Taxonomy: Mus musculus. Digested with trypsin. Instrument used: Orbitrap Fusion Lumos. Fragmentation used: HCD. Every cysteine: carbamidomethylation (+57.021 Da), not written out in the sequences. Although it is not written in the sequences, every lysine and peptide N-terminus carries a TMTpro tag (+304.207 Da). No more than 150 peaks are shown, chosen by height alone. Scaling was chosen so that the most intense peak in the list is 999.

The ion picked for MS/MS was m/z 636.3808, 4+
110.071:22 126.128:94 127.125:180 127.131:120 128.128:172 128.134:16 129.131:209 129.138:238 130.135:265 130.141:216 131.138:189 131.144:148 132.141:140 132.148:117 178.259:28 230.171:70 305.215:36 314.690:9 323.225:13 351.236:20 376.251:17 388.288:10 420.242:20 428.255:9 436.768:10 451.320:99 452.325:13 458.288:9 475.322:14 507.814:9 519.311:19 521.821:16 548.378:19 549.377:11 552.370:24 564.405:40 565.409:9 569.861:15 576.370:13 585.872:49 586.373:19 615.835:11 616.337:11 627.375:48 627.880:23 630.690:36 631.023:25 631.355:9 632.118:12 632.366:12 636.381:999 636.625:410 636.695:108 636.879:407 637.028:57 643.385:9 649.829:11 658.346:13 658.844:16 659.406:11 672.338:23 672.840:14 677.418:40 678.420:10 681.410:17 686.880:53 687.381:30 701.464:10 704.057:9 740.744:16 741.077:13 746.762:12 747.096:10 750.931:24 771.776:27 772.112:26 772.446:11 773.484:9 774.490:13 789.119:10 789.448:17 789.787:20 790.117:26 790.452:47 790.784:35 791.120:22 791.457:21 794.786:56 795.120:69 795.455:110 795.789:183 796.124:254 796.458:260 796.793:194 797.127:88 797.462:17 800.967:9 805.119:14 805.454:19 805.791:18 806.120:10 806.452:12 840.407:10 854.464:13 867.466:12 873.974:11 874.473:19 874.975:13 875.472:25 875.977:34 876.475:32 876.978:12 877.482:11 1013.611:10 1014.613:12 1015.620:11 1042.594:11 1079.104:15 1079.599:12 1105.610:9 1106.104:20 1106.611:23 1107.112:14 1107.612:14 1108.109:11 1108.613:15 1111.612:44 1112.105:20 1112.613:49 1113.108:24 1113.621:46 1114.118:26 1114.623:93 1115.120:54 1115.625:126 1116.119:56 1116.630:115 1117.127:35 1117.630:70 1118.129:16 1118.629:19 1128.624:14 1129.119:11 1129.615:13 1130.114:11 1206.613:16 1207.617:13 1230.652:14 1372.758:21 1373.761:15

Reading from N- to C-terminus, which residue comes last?
Lysine, K.

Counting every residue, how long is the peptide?
15 amino acid residues.

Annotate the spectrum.
| m/z | ion |
|---|---|
| 126.128 | tag reporter |
| 127.125 | tag reporter |
| 127.131 | tag reporter |
| 128.128 | tag reporter |
| 128.134 | tag reporter |
| 129.131 | tag reporter |
| 129.138 | tag reporter |
| 130.135 | tag reporter |
| 130.141 | tag reporter |
| 131.138 | tag reporter |
| 131.144 | tag reporter |
| 132.141 | tag reporter |
| 132.148 | tag reporter |
| 305.215 | intact tag |
| 314.690 | b3-NH3²⁺ |
| 428.255 | b5-NH3²⁺ |
| 436.768 | b5²⁺ |
| 451.320 | y1 |
| 452.325 | y1 M+1 |
| 521.821 | b7²⁺ |
| 552.370 | y2 |
| 585.872 | y5²⁺ |
| 586.373 | y5²⁺ M+1 |
| 632.118 | prec-NH3⁴⁺ |
| 632.366 | prec-NH3⁴⁺ M+1 |
| 643.385 | y6²⁺ |
| 681.410 | y3 |
| 686.880 | b10²⁺ |
| 687.381 | b10²⁺ M+1 |
| 750.931 | y8²⁺ |
| 1372.758 | b10 |
| 1373.761 | b10 M+1 |

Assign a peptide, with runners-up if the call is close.
SRPLNAVSQDGKETK
Confidence: 0.90

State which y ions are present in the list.
y1, y2, y3, y5, y6 and y8.

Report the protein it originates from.
Y-box-binding protein 3 (Ybx3, Q9JKB3), residues 328 to 342; number of other genes with the same peptide: 1.